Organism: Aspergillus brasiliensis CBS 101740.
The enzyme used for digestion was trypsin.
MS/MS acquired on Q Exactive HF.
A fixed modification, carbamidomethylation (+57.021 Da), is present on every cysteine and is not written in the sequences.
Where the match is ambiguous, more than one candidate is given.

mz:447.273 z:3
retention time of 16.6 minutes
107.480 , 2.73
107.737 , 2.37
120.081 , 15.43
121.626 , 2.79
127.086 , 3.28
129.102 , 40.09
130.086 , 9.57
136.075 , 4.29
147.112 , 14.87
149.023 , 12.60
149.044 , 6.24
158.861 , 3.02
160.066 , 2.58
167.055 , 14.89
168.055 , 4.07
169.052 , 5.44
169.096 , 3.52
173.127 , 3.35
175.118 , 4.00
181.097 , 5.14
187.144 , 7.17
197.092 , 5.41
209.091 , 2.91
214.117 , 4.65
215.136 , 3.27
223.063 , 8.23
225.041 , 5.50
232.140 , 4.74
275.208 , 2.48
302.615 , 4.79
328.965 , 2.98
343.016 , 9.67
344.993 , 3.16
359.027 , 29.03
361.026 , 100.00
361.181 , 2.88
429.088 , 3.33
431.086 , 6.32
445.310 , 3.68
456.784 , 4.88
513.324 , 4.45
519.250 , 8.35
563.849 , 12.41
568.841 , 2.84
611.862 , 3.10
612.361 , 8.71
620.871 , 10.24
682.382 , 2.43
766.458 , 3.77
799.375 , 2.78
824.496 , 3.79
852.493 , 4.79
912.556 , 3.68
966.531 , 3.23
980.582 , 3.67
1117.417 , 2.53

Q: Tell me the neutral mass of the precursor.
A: 1338.797 Da, i.e. (m/z − 1.00728) × 3.

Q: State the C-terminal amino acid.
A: The residue is lysine (K).

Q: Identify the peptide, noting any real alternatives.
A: VNTLVRPDGLKK
P(correct): 99%
Other candidates: none found

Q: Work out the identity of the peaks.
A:
129.102 y1-H2O
130.086 y1-NH3
147.112 y1
197.092 b2-NH3
214.117 b2
275.208 y2
445.310 y4
456.784 y8++
513.324 y9++
563.849 y10++
611.862 y11-H2O++
612.361 y11-NH3++
620.871 y11++
912.556 y8

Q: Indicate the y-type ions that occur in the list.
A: y1, y2, y4, y8, y9, y10 and y11.

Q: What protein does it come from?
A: Large ribosomal subunit protein uL23 N-terminal domain-containing protein (ASPBRDRAFT_199197, A0A1L9UAS4), residues 121 to 132.

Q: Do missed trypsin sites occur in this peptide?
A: 1 left uncut: after K11.